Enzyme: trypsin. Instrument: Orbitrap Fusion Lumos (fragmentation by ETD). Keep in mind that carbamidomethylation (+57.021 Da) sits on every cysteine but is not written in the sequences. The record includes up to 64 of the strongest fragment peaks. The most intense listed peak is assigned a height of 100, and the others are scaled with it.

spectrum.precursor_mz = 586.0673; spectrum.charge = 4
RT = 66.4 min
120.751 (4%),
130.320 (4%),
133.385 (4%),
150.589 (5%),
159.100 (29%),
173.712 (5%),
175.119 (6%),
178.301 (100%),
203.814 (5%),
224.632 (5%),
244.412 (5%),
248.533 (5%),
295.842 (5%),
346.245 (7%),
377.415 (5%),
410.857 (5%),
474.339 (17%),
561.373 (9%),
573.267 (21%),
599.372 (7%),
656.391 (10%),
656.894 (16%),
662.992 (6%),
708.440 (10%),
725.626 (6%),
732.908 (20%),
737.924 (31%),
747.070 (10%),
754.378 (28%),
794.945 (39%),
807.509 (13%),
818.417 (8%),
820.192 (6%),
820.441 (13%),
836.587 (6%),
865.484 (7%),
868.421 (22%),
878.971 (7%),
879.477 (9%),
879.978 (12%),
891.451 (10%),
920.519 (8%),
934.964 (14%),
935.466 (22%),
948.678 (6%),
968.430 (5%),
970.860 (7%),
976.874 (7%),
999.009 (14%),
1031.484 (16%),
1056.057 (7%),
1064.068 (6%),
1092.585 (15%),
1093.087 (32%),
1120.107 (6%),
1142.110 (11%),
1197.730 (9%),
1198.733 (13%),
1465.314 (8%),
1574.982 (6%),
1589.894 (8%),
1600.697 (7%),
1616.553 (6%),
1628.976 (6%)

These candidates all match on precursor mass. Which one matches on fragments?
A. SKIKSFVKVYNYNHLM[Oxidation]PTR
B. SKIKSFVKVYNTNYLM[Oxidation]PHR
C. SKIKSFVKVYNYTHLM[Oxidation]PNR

Selected: A, SKIKSFVKVYNYNHLM[Oxidation]PTR. A count of matched c and z ions gives 19 for A, 15 for B and 17 for C.

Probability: 98%
Identified fragments:
794.95	c13^2
1093.09	c18^2 M+1
737.92	c12^2
159.10	z1
754.38	z6
935.47	z15^2 M+1
868.42	z7
573.27	z9^2
474.34	c4
656.89	c11^2 M+1
1031.48	z8
1092.59	c18^2
934.96	z15^2
999.01	z16^2
807.51	c7
1198.73	c10 M+1
891.45	z14^2
708.44	c6
656.39	c11^2
1197.73	c10
561.37	c5
346.25	c3
599.37	c10^2
175.12	y1